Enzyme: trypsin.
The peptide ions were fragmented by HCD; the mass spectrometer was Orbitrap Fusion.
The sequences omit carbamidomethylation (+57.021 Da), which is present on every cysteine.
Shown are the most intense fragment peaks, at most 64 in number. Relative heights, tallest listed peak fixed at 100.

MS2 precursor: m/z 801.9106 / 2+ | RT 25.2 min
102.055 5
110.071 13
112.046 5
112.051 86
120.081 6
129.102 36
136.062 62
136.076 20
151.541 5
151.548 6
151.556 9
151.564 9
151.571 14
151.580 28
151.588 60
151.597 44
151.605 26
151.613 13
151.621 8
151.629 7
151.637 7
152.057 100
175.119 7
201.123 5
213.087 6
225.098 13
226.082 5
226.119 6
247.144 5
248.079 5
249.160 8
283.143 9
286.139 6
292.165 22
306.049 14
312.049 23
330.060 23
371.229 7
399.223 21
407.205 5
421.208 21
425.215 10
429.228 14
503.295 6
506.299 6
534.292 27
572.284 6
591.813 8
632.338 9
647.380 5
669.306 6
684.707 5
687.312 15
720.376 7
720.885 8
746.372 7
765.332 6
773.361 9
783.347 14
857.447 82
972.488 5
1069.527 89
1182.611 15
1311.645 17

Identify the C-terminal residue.
R = arginine.

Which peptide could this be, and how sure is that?
  YKELPDPQESIQR - 99%

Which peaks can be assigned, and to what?
immonium E 102.06; immonium Y 136.08; y1 175.12; b2 292.17; internal-KEL 371.23; b3 421.21; y7^2 429.23; y4 503.30; a4 506.30; b4 534.29; y10^2 591.81; y5 632.34; y12^2 720.38; b6 746.37; y7 857.45; y9 1069.53; y10 1182.61; y11 1311.65

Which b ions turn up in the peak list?
b2, b3, b4 and b6.

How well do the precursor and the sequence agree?
m/z (calc) = 801.9097; error = +1.1 ppm.

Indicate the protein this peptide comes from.
Serotransferrin (TF, Q29443, Bos taurus), residues 154 to 166.